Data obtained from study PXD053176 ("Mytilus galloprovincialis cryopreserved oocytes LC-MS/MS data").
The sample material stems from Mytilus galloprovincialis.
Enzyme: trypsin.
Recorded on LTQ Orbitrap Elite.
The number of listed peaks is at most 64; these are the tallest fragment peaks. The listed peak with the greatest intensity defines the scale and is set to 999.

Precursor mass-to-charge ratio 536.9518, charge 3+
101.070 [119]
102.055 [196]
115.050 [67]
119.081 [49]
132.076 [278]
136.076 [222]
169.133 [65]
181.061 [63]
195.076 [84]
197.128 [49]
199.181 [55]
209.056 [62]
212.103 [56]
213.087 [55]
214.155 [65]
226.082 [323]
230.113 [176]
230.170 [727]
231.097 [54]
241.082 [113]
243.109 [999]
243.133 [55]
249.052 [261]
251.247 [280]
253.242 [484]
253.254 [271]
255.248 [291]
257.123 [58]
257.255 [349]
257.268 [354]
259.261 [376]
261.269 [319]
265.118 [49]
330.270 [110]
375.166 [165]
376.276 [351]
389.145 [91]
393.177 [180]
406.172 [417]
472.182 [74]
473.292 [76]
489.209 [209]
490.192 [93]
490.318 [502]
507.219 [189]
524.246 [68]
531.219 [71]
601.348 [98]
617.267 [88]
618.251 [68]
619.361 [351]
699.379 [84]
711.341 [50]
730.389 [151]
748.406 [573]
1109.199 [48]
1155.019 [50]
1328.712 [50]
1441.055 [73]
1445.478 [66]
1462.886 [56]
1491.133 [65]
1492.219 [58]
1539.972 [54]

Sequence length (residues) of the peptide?
The peptide is 11 residues long.

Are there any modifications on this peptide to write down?
Modified: yes (a TMT 6/10/11-plex tag on K11).

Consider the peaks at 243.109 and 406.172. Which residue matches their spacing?
The spacing of 163.063 matches tyrosine (Y), whose residue mass is 163.063.

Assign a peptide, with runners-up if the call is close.
NQYTQIIEENK(+229.16) 99%

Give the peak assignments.
y1 at 376.276, y2 at 490.318, y3 at 619.361, y4 at 748.406, b2 at 243.109, b3 at 406.172, b4 at 507.219, y2-NH3 at 473.292, y3-H2O at 601.348, y4-H2O at 730.389, b2-NH3 at 226.082, b3-NH3 at 389.145, b4-H2O at 489.209, b4-NH3 at 490.192, b5-H2O at 617.267, b5-NH3 at 618.251, int. TQ-H2O at 212.103, int. TQ at 230.113, int. IE at 243.133, int. YT at 265.118, int. QYT-H2O at 375.166, int. QYT at 393.177, imm. Q at 101.070, imm. E at 102.055, imm. Y at 136.076, intact tag at 230.170

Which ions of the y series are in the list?
y1, y2, y3 and y4.

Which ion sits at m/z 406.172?
Assignment for m/z 406.172: b3, i.e. the first 3 residues (NQY), charge 1+.

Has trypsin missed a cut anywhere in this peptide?
No, none.

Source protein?
Protocadherin Fat 4 (MGAL_10B040811, A0A8B6CNR6), residues 294 to 304 (other genes whose proteins hold it: 2).